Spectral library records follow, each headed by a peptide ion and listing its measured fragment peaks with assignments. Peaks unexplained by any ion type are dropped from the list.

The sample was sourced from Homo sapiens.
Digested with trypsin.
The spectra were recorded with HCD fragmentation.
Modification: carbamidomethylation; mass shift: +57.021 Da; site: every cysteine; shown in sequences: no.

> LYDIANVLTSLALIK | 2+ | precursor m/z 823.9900
129.102 [9] y1-H2O+,
130.087 [8] y1-NH3+,
136.076 [64] imm. Y,
147.113 [12] y1+,
157.134 [7] internal IA-CO,
173.129 [9] internal SL-CO,
183.113 [8] internal SL-H2O,
185.128 [18] internal IA,
185.164 [7] internal VL-CO,
186.088 [6] internal AN,
187.144 [6] internal LT-CO,
197.129 [8] internal LT-H2O,
199.181 [11] internal LI-CO,
201.123 [31] internal SL,
213.160 [6] internal VL,
215.139 [8] internal LT,
227.175 [12] internal LI,
229.118 [16] internal DI,
249.160 [58] a2+,
260.197 [10] y2+,
277.155 [28] b2+,
279.098 [10] internal YD,
285.157 [8] internal ANV,
298.212 [8] internal LAL,
299.171 [7] internal IAN,
300.154 [15] internal DIA,
373.281 [10] y3+,
392.182 [100] b3+,
444.319 [12] y4+,
463.220 [15] internal YDIA,
477.272 [13] a4+,
505.268 [6] b4+,
576.308 [6] b5+,
644.437 [13] y6+,
673.319 [9] b6-NH3+,
745.484 [24] y7+,
772.389 [7] b7-NH3+,
789.416 [7] b7+,
858.568 [56] y8+,
957.641 [17] y9+,
1071.682 [33] y10+,
1142.717 [49] y11+,
1255.808 [9] y12+,
1370.828 [18] y13+
Posterior probability: 99%

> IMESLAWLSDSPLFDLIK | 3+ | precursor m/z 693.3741
120.081 [97] imm. F,
147.113 [20] y1+,
159.092 [100] imm. W,
173.129 [16] internal SL-CO,
183.149 [21] internal PL-CO,
185.128 [12] internal LA,
201.124 [30] internal SL,
203.066 [25] internal SD,
211.144 [18] internal PL,
217.137 [76] a2+,
229.118 [13] internal DL,
245.132 [30] b2+,
258.125 [25] internal AW,
260.197 [12] y2+,
261.091 [20] internal ME,
371.206 [12] internal LAW,
373.281 [14] y3+,
374.175 [11] b3+,
376.189 [15] internal LFD,
401.202 [15] internal ESLA,
423.260 [29] y7++,
443.196 [14] b4-H2O+,
473.240 [23] internal PLFD,
488.309 [15] y4+,
586.325 [22] internal PLFDL,
627.317 [18] b6-H2O+,
635.378 [30] y5+,
645.322 [26] b6+,
748.458 [19] y6+,
831.407 [31] b7+,
845.516 [73] y7+,
932.545 [40] y8+,
1047.573 [29] y9+,
1116.591 [19] y10-H2O+,
1134.605 [76] y10+,
1247.687 [14] y11+
Posterior probability: 99%

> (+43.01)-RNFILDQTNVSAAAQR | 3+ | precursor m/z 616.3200
120.081 [2] imm. F,
158.093 [2] y1-NH3+,
175.119 [10] y1+,
186.124 [5] internal NV-CO,
198.088 [2] internal TN-H2O,
200.116 [5] b1+,
212.103 [3] internal QT-H2O,
214.119 [3] internal NV,
216.098 [7] internal TN,
229.119 [8] internal LD,
230.113 [4] internal QT,
244.093 [10] internal DQ,
286.151 [4] y2-NH3+,
301.151 [2] internal NVS,
303.178 [4] y2+,
314.157 [2] b2+,
315.167 [2] internal TNV,
357.180 [5] internal LDQ,
374.215 [10] y3+,
428.227 [2] y4-NH3+,
433.231 [2] a3+,
444.199 [2] b3-NH3+,
445.253 [23] y4+,
461.226 [14] b3+,
516.290 [31] y5+,
546.317 [8] a4+,
557.283 [3] b4-NH3+,
574.311 [46] b4+,
585.313 [2] y6-H2O+,
586.296 [3] y6-NH3+,
603.322 [100] y6+,
659.399 [5] a5+,
670.367 [2] b5-NH3+,
684.380 [2] y7-H2O+,
687.395 [38] b5+,
702.390 [24] y7+,
785.396 [4] b6-NH3+,
799.409 [5] y8-NH3+,
802.422 [31] b6+,
816.434 [23] y8+,
900.455 [5] y9-NH3+,
913.457 [3] b7-NH3+,
917.480 [10] y9+,
930.480 [15] b7+,
1013.516 [4] b8-H2O+,
1028.516 [2] y10-NH3+,
1031.527 [6] b8+,
1128.547 [5] b9-NH3+,
1145.572 [12] b9+
Posterior probability: 90%

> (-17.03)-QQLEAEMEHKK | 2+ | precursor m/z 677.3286
110.072 [36] imm. H,
129.103 [45] y1-H2O+,
130.087 [13] y1-NH3+,
147.113 [39] y1+,
212.103 [14] a2+,
215.140 [11] internal LE-CO,
240.098 [100] b2+,
243.135 [59] internal LE,
257.197 [8] y2-H2O+,
266.163 [17] internal HK,
275.208 [18] y2+,
314.171 [11] internal LEA,
325.188 [45] a3+,
336.156 [10] b3-NH3+,
353.182 [93] b3+,
394.256 [9] y3-H2O+,
412.267 [38] y3+,
482.225 [57] b4+,
541.311 [11] y4+,
553.261 [11] b5+,
672.348 [49] y5+,
682.305 [16] b6+,
801.396 [49] y6+,
872.425 [88] y7+,
1001.475 [54] y8+
Posterior probability: 99%

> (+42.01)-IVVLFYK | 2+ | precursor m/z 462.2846
120.081 [30] imm. F,
128.108 [100] a1+,
129.103 [27] y1-H2O+,
130.087 [25] y1-NH3+,
136.076 [25] imm. Y,
147.113 [28] y1+,
156.103 [9] b1+,
171.150 [52] internal VV-CO,
185.165 [4] internal VL-CO,
199.145 [27] internal VV,
213.161 [8] internal VL,
233.166 [11] internal LF-CO,
255.171 [38] b2+,
261.160 [22] internal LF,
283.145 [25] internal FY-CO,
292.167 [7] y2-H2O+,
310.178 [70] y2+,
311.140 [7] internal FY,
312.229 [10] internal VVL,
360.228 [19] internal VLF,
457.248 [35] y3+,
570.333 [76] y4+,
669.399 [54] y5+,
768.469 [28] y6+
Posterior probability: 99%

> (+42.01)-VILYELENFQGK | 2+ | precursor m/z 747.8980
114.092 [1] a1+,
120.081 [3] imm. F,
129.103 [6] y1-H2O+,
130.087 [2] y1-NH3+,
136.076 [10] imm. Y,
147.113 [4] y1+,
186.124 [4] y2-H2O+,
204.135 [24] y2+,
227.176 [8] a2+,
243.135 [3] internal EL,
244.093 [2] internal EN,
249.160 [13] internal LY-CO,
255.171 [100] b2+,
262.119 [2] internal NF,
265.119 [4] internal YE-CO,
276.135 [3] internal FQ,
277.155 [8] internal LY,
293.114 [12] internal YE,
314.182 [7] y3-H2O+,
315.166 [10] y3-NH3+,
332.193 [16] y3+,
340.259 [7] a3+,
357.177 [3] internal LEN,
368.255 [56] b3+,
390.177 [3] internal NFQ,
406.198 [12] internal LYE,
479.262 [16] y4+,
504.248 [2] internal LENF,
519.285 [6] internal ILYE,
531.320 [16] b4+,
564.273 [2] y9++,
576.282 [5] y5-NH3+,
593.306 [22] y5+,
660.364 [9] b5+,
704.341 [4] y6-H2O+,
705.320 [4] y6-NH3+,
722.347 [28] y6+,
773.450 [2] b6+,
818.399 [5] y7-NH3+,
835.431 [32] y7+,
946.463 [8] y8-H2O+,
964.475 [39] y8+,
1110.506 [7] y9-NH3+,
1127.538 [50] y9+,
1163.604 [2] b9+,
1240.624 [12] y10+,
1353.717 [2] y11+
Posterior probability: 99%